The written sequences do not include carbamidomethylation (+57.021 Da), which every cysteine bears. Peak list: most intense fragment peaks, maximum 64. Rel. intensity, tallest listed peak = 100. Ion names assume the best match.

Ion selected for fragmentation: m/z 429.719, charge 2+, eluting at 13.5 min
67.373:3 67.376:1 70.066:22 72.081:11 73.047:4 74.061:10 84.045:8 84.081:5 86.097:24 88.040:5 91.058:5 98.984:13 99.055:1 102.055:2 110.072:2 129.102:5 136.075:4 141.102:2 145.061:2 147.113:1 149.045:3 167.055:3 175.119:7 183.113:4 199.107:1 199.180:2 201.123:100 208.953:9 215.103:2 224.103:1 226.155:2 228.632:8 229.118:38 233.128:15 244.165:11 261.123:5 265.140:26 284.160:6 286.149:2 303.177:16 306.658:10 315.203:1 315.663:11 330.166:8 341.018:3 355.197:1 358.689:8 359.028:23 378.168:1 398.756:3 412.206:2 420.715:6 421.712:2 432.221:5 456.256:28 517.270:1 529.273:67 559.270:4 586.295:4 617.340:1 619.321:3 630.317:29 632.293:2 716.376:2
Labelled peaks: y1 +R 175.119, y2 +Q 303.177, y3 +E 432.221, y4 +P 529.273, y4^2+ 265.140, y5 +T 630.317, y5^2+ 315.663, b2 +DL 229.118, b3 +T 330.166, y2-NH3 286.149, y5-H2O^2+ 306.658, a1 88.040, a2 201.123, parent-H2O^2+ 420.715, internal TP 199.107, imm(P) 70.066, imm(T) 74.061, imm(E-H2O) 84.045, imm(L/I) 86.097, imm(E) 102.055
Top hit: DLTPEQR
Certainty: firm
Chemical formula: C35H59N11O14
Theoretical neutral mass: 857.4243 Da
Bond coverage: 5 of 6
Protein: Stress-induced-phosphoprotein 1 (NEZAVI_LOCUS11885, A0A9P0HJV6)
Position in protein: 207-213
Species: Nezara viridula
Measured neutral mass: 857.423 Da
Order not fixed by the main ion series: D1-L2

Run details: The analysed material came from Nezara viridula. The sample: material: salivary glands; sex and stage: mature female; extract: soluble protein extract, trypsin digest. The peptides come from proteins digested with trypsin. The mass spectrometer used for acquisition was Q Exactive Plus.